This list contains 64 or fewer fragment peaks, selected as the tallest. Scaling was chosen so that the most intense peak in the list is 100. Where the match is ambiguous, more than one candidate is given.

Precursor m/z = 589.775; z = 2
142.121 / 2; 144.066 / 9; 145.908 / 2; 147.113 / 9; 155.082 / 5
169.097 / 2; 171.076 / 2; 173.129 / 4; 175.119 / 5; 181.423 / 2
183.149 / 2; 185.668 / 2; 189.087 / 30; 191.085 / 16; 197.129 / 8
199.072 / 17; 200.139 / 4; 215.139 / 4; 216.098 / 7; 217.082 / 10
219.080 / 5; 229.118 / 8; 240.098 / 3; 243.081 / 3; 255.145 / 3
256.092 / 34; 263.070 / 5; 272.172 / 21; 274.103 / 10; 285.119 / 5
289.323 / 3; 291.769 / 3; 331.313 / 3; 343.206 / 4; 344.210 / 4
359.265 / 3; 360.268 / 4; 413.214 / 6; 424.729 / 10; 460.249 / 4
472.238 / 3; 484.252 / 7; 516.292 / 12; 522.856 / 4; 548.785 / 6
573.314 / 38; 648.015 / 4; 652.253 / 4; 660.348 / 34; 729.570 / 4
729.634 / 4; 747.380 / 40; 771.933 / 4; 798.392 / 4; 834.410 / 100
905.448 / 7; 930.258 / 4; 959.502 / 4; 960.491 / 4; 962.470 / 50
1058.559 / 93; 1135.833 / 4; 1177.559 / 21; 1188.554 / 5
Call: DTGASSSGPFPR, 0.99
Organism: Mus musculus
Neutral mass: 1177.535 Da
Order not shown by the fragments: D1-T2, P9-F10
Peak assignments:
142.121 / 2 [none]; 144.066 / 9 [none]; 145.908 / 2 [none]; 147.113 / 9 [none]; 155.082 / 5 [GP internal]
169.097 / 2 [none]; 171.076 / 2 [none]; 173.129 / 4 [none]; 175.119 / 5 [y1]; 181.423 / 2 [none]
183.149 / 2 [none]; 185.668 / 2 [none]; 189.087 / 30 [a2]; 191.085 / 16 [none]; 197.129 / 8 [none]
199.072 / 17 [b2-H2O]; 200.139 / 4 [none]; 215.139 / 4 [none]; 216.098 / 7 [GAS internal]; 217.082 / 10 [b2]
219.080 / 5 [none]; 229.118 / 8 [none]; 240.098 / 3 [none]; 243.081 / 3 [none]; 255.145 / 3 [y2-NH3]
256.092 / 34 [b3-H2O]; 263.070 / 5 [none]; 272.172 / 21 [y2]; 274.103 / 10 [b3]; 285.119 / 5 [none]
289.323 / 3 [none]; 291.769 / 3 [none]; 331.313 / 3 [none]; 343.206 / 4 [none]; 344.210 / 4 [none]
359.265 / 3 [none]; 360.268 / 4 [none]; 413.214 / 6 [none]; 424.729 / 10 [none]; 460.249 / 4 [none]
472.238 / 3 [none]; 484.252 / 7 [none]; 516.292 / 12 [y4]; 522.856 / 4 [none]; 548.785 / 6 [none]
573.314 / 38 [y5]; 648.015 / 4 [none]; 652.253 / 4 [none]; 660.348 / 34 [y6]; 729.570 / 4 [none]
729.634 / 4 [none]; 747.380 / 40 [y7]; 771.933 / 4 [none]; 798.392 / 4 [none]; 834.410 / 100 [y8]
905.448 / 7 [y9]; 930.258 / 4 [none]; 959.502 / 4 [none]; 960.491 / 4 [none]; 962.470 / 50 [y10]
1058.559 / 93 [none]; 1135.833 / 4 [none]; 1177.559 / 21 [none]; 1188.554 / 5 [none]

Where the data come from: Material from Mus musculus was analysed. Sample conditions: material: RNA pull-down eluate from differentiated neuronal cell lysate; extract: desthiobiotinylated RNA affinity purification. enzyme=trypsin. The mass spectrometer was Q Exactive HF. The peak lists were processed by MaxQuant, which moves fragments of known charge to their 1+ m/z.